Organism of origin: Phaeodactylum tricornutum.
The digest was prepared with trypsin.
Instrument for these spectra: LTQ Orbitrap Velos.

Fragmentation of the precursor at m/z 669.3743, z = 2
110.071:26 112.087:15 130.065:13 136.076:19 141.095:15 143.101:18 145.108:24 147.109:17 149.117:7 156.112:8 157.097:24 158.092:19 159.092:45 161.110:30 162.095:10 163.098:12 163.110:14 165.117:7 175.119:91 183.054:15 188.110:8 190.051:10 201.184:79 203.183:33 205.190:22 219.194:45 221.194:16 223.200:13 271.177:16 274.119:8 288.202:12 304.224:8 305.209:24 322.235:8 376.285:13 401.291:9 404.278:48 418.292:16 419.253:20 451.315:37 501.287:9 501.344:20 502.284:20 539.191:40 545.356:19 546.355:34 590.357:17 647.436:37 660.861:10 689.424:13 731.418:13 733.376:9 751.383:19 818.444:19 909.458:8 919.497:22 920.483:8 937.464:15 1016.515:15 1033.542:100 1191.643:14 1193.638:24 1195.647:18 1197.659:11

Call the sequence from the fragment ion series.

Neutral precursor mass: 1336.734 Da, from m/z 669.3743 at charge 2+.

y ladder, starting at 19.018 for water plus a proton, read from the C-terminus:
y1 175.119: +156.101 = R
y2 288.202: +113.083 = L/I
y3 401.291: +113.089 = L/I
y 731.418: +330.127 = an unassigned stretch
y 818.444: +87.026 = S
y 919.497: +101.053 = T
Remaining mass between the last y ion and MH+: 418.24 = N with the terminal +304.21

Take a proton (1.007) as the start and read the b series from the N-terminus:
b1 419.253: +418.246 = N with the terminal +304.21
b 751.383: +332.130 = an unassigned stretch
b 937.464: +186.081 = W
Subtracting water and the last b ion from MH+: 382.27 = an unassigned stretch

Across the two ladders, b 751.383 to the complement of y 731.418: 144.05 = perhaps G + S (order unknown)

Reading, N- to C-terminus: (itraq8)-NTS(144.05 Da)WLLR (unresolved stretches are given as masses). L = Leu or Ile.

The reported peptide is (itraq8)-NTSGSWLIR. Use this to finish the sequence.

144.05 = GS (calculated 144.053)
Its calculated mass is 1336.741 Da, and the precursor gives 1336.734.

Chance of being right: 99%
Annotated peaks: imm(R-NH3) (112.087) | y1-NH3+ (158.092) | imm(W) (159.092) | y1+ (175.119) | y2-NH3+ (271.177) | y2+ (288.202) | intact tag (305.209) | y3+ (401.291) | b1+ (419.253) | b2-H2O+ (502.284) | parent-NH3++ (660.861) | y6+ (731.418) | b5-H2O+ (733.376) | b5+ (751.383) | y7+ (818.444) | y8+ (919.497) | b6+ (937.464)